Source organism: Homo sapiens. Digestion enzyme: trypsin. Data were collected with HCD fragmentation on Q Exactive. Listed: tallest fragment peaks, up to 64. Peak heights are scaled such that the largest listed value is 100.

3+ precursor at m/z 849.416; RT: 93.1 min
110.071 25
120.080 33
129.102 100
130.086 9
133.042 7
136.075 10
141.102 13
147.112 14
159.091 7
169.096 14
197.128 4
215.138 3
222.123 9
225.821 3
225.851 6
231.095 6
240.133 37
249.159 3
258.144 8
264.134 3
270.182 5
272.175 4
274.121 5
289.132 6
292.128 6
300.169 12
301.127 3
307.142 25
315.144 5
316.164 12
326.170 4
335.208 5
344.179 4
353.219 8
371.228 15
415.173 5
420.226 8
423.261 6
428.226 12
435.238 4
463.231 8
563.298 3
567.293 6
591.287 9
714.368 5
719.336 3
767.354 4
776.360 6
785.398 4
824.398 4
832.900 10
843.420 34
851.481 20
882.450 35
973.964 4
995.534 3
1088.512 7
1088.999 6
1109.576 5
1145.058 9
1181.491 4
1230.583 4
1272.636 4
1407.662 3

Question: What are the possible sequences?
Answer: EKLTELM[Oxidation]FEHYNIPAFFLC[Carbamidomethyl]K - 99%

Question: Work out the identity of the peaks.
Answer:
- 129.10: y1-H2O
- 240.13: b2-H2O
- 882.45: y7
- 120.08: immonium F
- 110.07: immonium H
- 307.14: y2
- 371.23: b3
- 147.11: y1
- 169.10: int(PA)
- 141.10: int(PA-CO)
- 316.16: int(PAF)
- 832.90: b13^2
- 136.08: immonium Y
- 130.09: y1-NH3
- 1145.06: y18^2
- 258.14: b2
- 420.23: y3
- 353.22: b3-H2O
- 463.23: int(PAFF)
- 133.04: immonium C(cam)
- 1088.51: y17^2
- 231.10: int(TE)
- 567.29: y4
- 289.13: y2-H2O
- 776.36: b12^2
- 415.17: int(HYN)
- 714.37: y5
- 1109.58: y9
- 274.12: int(LC[Carbamidomethyl])
- 1272.64: y10
- 326.17: int(LTE-H2O)
- 197.13: int(LT-H2O)
- 785.40: y6
- 767.35: b12-H2O^2
- 344.18: int(LTE)
- 995.53: y8
- 215.14: int(LT)
- 301.13: int(HY)
- 719.34: b11^2

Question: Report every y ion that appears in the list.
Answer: y1, y2, y3, y4, y5, y6, y7, y8, y9, y10, y17 and y18.

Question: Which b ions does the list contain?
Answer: b2, b3, b11, b12 and b13.

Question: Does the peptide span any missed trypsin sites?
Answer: Count: 1. Location: after K2.

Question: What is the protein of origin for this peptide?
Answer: Actin-like protein 6A (ACTL6A, O96019), residues 134 to 153.